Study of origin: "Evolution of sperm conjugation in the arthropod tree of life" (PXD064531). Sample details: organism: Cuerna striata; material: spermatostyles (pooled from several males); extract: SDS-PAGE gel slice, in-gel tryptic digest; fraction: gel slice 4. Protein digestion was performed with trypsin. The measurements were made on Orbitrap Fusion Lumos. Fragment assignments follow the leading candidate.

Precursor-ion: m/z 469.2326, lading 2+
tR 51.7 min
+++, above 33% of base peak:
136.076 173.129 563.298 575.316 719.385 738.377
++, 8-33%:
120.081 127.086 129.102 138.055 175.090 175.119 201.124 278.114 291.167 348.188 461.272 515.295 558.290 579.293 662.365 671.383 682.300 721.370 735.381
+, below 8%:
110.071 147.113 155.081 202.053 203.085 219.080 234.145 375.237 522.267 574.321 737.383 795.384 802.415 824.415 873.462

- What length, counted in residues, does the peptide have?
  The peptide has 9 residues.

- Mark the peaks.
  - 719.39: y7
- 563.30: y5
- 175.12: y1
- 662.37: y6
- 155.08: b2-CH4SO
- 219.08: b2
- 375.24: y3

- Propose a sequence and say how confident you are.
  AM[Oxidation]GVGMVTR, secure
Likely co-fragmented peptide: SLYNLGGSK [z=2] - y1 147.11, b2 201.12, y2 234.15, y3 291.17, y4 348.19, y5 461.27, y6 575.32, y7 738.38